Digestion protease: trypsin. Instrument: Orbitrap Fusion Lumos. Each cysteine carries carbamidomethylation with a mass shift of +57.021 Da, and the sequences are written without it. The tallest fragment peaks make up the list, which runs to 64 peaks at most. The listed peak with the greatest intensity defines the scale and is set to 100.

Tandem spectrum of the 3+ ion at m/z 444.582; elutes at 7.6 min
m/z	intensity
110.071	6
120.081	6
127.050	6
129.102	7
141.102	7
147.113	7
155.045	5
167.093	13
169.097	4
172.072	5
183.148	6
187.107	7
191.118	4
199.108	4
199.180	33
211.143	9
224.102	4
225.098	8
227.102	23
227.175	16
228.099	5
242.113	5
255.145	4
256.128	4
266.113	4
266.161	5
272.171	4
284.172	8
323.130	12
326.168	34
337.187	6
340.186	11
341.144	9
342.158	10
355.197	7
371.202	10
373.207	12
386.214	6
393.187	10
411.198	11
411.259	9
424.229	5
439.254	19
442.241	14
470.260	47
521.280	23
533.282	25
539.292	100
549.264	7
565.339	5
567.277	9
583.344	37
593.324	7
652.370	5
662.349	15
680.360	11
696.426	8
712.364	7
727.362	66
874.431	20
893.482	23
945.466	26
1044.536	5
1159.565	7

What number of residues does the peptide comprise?
Residue count: 13.

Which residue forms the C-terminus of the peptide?
Lysine, K.

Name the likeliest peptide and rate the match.
IPEVPGSLPASHK, very strong, 99%

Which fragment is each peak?
110.071: imm H
129.102: y1-18
147.113: y1
183.148: a2
211.143: b2
224.102: internal-PGS-18
242.113: internal-PGS
256.128: internal-PAS
266.161: y2-18
284.172: y2
326.168: internal-PEV
340.186: b3
355.197: internal-PGSL
371.202: y3
393.187: internal-PASH
411.259: a4
424.229: y4-18
439.254: b4
442.241: y4
521.280: y5-18
539.292: y5
567.277: internal-PEVPGS
593.324: b6
652.370: y6
662.349: b7-18
680.360: b7
893.482: y9